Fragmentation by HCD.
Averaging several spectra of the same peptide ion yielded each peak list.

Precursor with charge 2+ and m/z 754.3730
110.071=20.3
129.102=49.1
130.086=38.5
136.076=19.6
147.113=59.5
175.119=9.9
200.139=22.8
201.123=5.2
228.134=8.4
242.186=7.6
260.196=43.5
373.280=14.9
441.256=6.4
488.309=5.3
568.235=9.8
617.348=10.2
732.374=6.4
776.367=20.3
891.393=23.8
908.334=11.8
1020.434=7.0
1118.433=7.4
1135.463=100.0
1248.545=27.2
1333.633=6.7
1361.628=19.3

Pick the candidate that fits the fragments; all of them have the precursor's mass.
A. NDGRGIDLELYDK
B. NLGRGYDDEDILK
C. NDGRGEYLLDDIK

Best fit: B
The matched b and y ions number 2 for A, 15 for B and 4 for C.

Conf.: 0.99
Fragment ions: 147.11 [y1] | 260.20 [y2] | 373.28 [y3] | 488.31 [y4] | 617.35 [y5] | 732.37 [y6] | 228.13 [b2] | 441.26 [b4] | 776.37 [b7] | 891.39 [b8] | 1020.43 [b9] | 1135.46 [b10] | 568.24 [b10^2] | 1248.55 [b11] | 1361.63 [b12] | 129.10 [y1-H2O] | 130.09 [y1-NH3] | 242.19 [y2-H2O] | 1118.43 [b10-NH3] | 200.14 [a2] | 1333.63 [a12] | 136.08 [Y immonium]